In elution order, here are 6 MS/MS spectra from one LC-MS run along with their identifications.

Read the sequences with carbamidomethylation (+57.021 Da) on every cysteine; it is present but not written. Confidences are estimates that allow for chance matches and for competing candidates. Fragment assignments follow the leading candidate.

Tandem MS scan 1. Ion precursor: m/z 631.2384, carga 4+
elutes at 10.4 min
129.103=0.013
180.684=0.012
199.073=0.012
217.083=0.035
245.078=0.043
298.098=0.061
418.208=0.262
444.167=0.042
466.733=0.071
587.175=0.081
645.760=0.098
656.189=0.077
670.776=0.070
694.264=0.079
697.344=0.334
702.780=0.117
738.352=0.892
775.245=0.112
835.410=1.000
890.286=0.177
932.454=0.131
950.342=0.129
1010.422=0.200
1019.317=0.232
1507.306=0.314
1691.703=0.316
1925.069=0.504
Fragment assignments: 129.10 = y1-H2O, 298.10 = b2, 587.18 = b4, 645.76 = y10^2+, 656.19 = b5-H2O, 694.26 = y11-NH3^2+, 697.34 = y5, 702.78 = y11^2+, 775.25 = b6, 890.29 = b7, 1019.32 = b8
Candidate: HCECSTDEVNSEDM(+15.99)DAYCRK
Match probability: 90%
Molecular formula: C96H148N30O42S4
Monoisotopic mass: 2520.9250 Da
Explained intensity: 26%

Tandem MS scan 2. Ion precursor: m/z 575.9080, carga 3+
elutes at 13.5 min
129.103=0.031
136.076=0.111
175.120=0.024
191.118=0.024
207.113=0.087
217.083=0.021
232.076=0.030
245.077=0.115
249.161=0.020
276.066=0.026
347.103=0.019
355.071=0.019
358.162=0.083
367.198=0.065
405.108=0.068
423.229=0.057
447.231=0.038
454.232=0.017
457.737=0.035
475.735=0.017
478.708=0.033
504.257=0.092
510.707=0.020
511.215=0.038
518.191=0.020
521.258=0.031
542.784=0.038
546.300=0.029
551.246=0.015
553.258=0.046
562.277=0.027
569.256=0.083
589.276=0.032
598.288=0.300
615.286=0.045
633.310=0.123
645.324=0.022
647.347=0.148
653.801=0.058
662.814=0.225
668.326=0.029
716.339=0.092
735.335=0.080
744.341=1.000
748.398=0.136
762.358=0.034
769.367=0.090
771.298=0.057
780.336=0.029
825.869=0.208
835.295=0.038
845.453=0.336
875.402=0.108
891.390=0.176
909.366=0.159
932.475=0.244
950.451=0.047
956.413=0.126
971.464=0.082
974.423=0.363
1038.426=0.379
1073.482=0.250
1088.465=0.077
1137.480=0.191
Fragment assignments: 129.10 = y1-H2O, 136.08 = imm Y, 232.08 = b2, 347.10 = b3, 358.16 = internal DEL, 367.20 = y3, 405.11 = internal CDE, 504.26 = y4, 510.71 = y8-H2O^2+, 518.19 = internal CDEL, 569.26 = y9^2+, 615.29 = y5-H2O, 633.31 = y5, 716.34 = y6-CH4SO, 780.34 = y6, 909.37 = y7, 974.42 = y8-CH4SO, 1038.43 = y8, 1137.48 = y9
Candidate: ACDELVEEM(+15.99)EHYGK
Match probability: 99%
Molecular formula: C71H108N18O28S2
Monoisotopic mass: 1724.7022 Da
Explained intensity: 30%

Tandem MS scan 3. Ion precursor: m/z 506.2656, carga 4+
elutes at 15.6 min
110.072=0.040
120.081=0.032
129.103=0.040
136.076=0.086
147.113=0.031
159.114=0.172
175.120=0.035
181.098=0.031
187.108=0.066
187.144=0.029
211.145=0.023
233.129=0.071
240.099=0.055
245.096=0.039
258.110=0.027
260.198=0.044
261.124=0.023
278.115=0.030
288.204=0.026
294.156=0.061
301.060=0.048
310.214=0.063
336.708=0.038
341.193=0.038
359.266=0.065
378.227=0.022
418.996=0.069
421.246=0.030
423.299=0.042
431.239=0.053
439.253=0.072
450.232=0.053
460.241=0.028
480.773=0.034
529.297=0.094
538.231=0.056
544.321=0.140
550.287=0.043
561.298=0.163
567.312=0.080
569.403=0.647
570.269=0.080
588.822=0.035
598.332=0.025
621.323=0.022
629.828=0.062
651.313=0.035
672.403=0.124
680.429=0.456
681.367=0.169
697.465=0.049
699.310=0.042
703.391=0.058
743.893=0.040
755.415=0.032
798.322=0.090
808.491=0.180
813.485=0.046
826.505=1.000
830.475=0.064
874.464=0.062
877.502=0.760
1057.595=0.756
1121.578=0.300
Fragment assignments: 110.07 = imm H, 136.08 = imm Y, 175.12 = y1, 211.15 = b2, 341.19 = y5^2+, 431.24 = y3, 439.25 = y7^2+, 529.30 = y9-CH4SO^2+, 538.23 = internal PYYN, 544.32 = y4, 550.29 = y13^3+, 561.30 = y9^2+, 621.32 = y10-NH3^2+, 629.83 = y10^2+, 651.31 = b5, 703.39 = internal PVHLQQ, 877.50 = y7, 1057.60 = y9-CH4SO, 1121.58 = y9
Candidate: IPYYNIHPM(+15.99)PVHLQQR
Match probability: 99%
Molecular formula: C93H140N26O23S
Monoisotopic mass: 2021.0305 Da
Explained intensity: 39%

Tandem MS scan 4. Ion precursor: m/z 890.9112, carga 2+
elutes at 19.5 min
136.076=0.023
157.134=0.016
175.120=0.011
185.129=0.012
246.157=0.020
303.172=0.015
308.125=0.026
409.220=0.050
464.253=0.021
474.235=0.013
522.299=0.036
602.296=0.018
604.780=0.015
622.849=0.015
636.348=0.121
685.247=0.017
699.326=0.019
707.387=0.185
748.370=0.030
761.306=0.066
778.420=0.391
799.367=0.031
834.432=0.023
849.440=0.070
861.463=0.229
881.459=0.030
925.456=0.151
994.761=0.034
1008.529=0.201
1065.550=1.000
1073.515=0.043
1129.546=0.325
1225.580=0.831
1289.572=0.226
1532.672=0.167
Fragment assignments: 136.08 = imm Y, 157.13 = a2, 175.12 = y1, 185.13 = b2, 246.16 = y2, 308.13 = internal SGY, 409.22 = y3, 474.24 = b5-H2O, 522.30 = y4, 636.35 = y5, 707.39 = y6, 778.42 = y7, 861.46 = y8-CH4SO, 925.46 = y8, 1008.53 = y9-CH4SO, 1065.55 = y10-CH4SO, 1129.55 = y10, 1225.58 = y11-CH4SO, 1289.57 = y11
Candidate: ALSGYCGFM(+15.99)AANLYAR
Match probability: 99%
Molecular formula: C78H117N21O23S2
Monoisotopic mass: 1779.8073 Da
Explained intensity: 86%

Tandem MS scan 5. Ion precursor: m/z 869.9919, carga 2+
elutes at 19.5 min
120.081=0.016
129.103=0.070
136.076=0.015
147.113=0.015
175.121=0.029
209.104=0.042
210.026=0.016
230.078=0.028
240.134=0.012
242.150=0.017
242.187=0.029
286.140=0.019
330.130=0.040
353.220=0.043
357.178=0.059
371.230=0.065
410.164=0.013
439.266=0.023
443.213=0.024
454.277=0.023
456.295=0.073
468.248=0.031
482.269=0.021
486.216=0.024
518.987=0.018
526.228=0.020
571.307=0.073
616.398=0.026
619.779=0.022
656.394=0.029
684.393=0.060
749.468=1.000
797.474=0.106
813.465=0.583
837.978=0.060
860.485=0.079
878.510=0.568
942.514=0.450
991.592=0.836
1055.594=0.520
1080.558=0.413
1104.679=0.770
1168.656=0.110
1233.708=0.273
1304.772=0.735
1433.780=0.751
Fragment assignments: 175.12 = y1, 242.19 = b2, 330.13 = internal EAE, 353.22 = b3-H2O, 371.23 = b3, 439.27 = y4-NH3, 443.21 = internal EAEL, 456.30 = y4, 571.31 = b5, 684.39 = b6, 749.47 = y7-CH4SO, 797.47 = b7, 813.47 = y7, 878.51 = y8-CH4SO, 942.51 = y8, 991.59 = y9-CH4SO, 1055.59 = y9, 1104.68 = y10-CH4SO, 1433.78 = b13-H2O
Candidate: LKEAELLEPLM(+15.99)PAIR
Match probability: 98%
Molecular formula: C78H135N19O23S
Monoisotopic mass: 1737.9699 Da
Explained intensity: 73%

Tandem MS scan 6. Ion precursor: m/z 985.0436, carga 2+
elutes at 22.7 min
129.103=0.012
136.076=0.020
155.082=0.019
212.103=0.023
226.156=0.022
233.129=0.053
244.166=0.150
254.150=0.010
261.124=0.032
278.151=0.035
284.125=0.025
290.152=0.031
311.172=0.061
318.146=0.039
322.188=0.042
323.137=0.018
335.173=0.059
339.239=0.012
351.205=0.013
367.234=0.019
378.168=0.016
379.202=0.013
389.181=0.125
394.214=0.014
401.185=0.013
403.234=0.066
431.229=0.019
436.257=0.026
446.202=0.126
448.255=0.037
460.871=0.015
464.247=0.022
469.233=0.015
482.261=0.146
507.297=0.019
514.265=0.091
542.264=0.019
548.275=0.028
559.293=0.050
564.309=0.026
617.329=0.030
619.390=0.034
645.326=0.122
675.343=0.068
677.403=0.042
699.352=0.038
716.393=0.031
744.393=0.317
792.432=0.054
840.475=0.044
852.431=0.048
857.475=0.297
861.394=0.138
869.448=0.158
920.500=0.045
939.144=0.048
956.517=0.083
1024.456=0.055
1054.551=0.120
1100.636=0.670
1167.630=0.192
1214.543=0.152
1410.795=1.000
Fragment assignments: 129.10 = y1-H2O, 136.08 = imm Y, 155.08 = internal GP, 212.10 = internal PN, 226.16 = y2-H2O, 233.13 = internal PY-CO, 244.17 = y2, 254.15 = internal PVG, 261.12 = internal PY, 311.17 = internal PNV, 318.15 = internal GPY, 339.24 = y3-H2O, 367.23 = internal PVGI, 378.17 = internal DYV, 389.18 = internal PYQ, 403.23 = a4, 431.23 = b4, 446.20 = internal GPYQ, 482.26 = internal PVGID, 507.30 = internal PNVPV, 542.26 = b5-NH3, 559.29 = b5, 619.39 = y5, 645.33 = internal PVGIDY, 699.35 = internal PYQPNV, 716.39 = y6-H2O, 852.43 = b8-NH3, 869.45 = b8, 1100.64 = y10, 1410.80 = y13
Candidate: IGPYQPNVPVGIDYVIPK
Match probability: 90%
Molecular formula: C94H145N21O25
Monoisotopic mass: 1968.0720 Da
Explained intensity: 59%

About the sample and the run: Enzyme used for proteolysis: trypsin.